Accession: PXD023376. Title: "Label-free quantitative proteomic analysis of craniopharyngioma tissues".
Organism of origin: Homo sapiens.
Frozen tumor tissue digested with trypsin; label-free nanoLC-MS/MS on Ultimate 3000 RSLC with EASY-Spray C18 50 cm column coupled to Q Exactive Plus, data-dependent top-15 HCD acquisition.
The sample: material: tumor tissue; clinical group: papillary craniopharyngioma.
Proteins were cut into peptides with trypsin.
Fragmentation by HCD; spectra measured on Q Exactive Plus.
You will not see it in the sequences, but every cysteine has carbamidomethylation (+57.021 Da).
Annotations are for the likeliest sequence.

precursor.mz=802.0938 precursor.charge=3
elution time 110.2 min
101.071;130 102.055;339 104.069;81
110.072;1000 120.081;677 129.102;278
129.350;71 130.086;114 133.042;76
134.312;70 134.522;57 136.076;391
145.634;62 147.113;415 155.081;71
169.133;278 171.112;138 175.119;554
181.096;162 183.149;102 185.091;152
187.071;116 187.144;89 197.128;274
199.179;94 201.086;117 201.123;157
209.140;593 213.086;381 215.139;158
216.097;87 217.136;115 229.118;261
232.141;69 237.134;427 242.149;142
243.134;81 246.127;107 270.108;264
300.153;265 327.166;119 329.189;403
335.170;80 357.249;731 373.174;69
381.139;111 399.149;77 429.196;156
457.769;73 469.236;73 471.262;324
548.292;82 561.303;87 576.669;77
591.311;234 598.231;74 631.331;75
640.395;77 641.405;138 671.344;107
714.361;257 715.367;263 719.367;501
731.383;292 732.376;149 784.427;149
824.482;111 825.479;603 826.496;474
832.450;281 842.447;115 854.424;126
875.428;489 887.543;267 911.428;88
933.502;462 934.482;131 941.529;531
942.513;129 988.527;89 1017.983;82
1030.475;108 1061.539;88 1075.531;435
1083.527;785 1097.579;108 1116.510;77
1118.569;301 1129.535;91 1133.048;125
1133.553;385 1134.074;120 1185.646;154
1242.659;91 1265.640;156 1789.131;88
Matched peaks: {"y1": 175.119, "y5": 591.311, "y6": 719.367, "y7": 832.450, "y8": 933.502, "y9": 1061.539, "y10": 1118.569, "y11": 1265.640, "y13^2+": 732.376, "b2": 197.128, "b7": 731.383, "b9": 941.529, "b9^2+": 471.262, "b7-NH3": 714.361, "b11-H2O^2+": 561.303, "a2": 169.133, "internal PTQ": 327.166, "immonium Q": 101.071, "immonium H": 110.072, "immonium F": 120.081}
Top candidate: VPTQPHAPIPTFGQTIQTTVDR
Estimated confidence: near certain, 99%
Other candidates: n/a
Mods: none | Error: +2.0 ppm | Matched intensity: 32% | Bond coverage: 11 of 21 | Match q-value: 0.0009 | Protein: Laminin subunit alpha-3 (LAMA3, Q16787) | Protein positions: 2611-2632 | Residues the ladder does not order: V1-P2, T3-A7, P8-I9, P10-T11, T18-D21